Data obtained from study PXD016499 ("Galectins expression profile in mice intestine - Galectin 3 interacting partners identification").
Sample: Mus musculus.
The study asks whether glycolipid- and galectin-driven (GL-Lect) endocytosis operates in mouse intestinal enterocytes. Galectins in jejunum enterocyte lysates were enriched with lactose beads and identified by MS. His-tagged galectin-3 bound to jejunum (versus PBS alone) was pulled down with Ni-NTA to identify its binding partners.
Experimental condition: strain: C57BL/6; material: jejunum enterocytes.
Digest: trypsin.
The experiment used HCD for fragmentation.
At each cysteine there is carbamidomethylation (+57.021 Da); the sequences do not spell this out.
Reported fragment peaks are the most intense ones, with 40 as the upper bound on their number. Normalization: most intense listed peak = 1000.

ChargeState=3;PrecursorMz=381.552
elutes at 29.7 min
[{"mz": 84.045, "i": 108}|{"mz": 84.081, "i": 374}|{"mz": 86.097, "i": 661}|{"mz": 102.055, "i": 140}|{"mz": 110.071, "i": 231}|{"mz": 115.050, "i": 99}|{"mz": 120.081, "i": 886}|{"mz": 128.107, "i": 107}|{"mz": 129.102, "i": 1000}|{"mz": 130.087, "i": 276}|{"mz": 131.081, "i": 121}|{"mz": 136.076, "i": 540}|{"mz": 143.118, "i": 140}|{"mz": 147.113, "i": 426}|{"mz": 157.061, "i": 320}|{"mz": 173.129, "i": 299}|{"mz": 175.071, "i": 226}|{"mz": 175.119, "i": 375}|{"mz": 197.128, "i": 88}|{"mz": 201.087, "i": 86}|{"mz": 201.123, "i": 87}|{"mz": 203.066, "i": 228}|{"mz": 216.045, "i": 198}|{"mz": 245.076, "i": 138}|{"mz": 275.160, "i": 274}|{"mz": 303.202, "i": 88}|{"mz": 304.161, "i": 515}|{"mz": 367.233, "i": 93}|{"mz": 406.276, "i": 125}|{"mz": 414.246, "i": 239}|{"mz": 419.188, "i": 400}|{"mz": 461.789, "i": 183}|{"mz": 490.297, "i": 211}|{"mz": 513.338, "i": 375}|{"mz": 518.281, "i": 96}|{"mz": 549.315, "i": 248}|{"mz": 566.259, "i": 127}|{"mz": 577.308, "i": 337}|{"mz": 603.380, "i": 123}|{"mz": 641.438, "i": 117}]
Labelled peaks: 147.113 y1 +K; 303.202 y3 +GV; 513.338 y5 +PL; 641.438 y6 +K; 406.276 y8^2 +AV; 203.066 b2 +SD; 129.102 y1-18; 130.087 y1-17; 461.789 y9-18^2; 175.071 a2; 367.233 PLGV internal; 84.045 imm E-18; 84.081 imm K-17; 86.097 imm L/I; 102.055 imm E
Hits: {"SDEAVKPLGVK": 0.99}
Mods: none | Formula: C50H87N13O17 | Monoisotopic mass: 1141.6343 Da | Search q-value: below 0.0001 | Protein's organism: Mus musculus | Measured neutral mass: 1141.634 Da